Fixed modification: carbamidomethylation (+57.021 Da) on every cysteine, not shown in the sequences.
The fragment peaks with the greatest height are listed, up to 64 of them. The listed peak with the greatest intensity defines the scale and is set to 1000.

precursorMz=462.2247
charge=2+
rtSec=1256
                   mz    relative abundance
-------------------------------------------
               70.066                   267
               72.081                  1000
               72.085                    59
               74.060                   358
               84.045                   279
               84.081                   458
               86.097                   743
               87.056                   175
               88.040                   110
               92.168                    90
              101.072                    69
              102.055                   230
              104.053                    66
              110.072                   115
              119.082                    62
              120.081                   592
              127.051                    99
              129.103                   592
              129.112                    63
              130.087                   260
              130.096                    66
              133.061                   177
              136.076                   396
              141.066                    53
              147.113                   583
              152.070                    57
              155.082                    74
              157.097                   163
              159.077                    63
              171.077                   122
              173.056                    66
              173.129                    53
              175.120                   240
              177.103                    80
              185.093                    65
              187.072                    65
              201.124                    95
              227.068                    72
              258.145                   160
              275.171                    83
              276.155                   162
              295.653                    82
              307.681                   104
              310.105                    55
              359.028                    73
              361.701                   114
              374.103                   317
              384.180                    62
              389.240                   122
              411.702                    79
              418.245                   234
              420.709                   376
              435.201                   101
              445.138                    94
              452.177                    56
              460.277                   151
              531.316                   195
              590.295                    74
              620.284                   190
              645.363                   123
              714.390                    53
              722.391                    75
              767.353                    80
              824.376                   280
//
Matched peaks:
72.081 → imm V
84.045 → imm Q-NH3
84.081 → imm K-NH3
101.072 → imm Q
120.081 → imm F
129.103 → a2
130.087 → y1-NH3
147.113 → y1
157.097 → b2
258.145 → y3-NH3
275.171 → y3
384.180 → y7++
435.201 → y4
620.284 → y6
767.353 → y7
824.376 → y8
Potential peptides:
- VGFGQCAGK [99%]
Mods: only the fixed ones
Molecular formula: C39H62N12O12S
Calculated mass: 922.4331 Da
Error: +1.9 ppm
Intensity explained: 42%
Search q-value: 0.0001
Protein match: Fumarylacetoacetase (Fah, P35505)
Position in protein: 403-411
Precursor neutral mass: 922.435 Da
Residues the ladder does not order: G4-Q5, A7-G8

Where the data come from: Organism: Mus musculus. The digestion used trypsin. Fragment spectra were generated by HCD and measured on Q Exactive.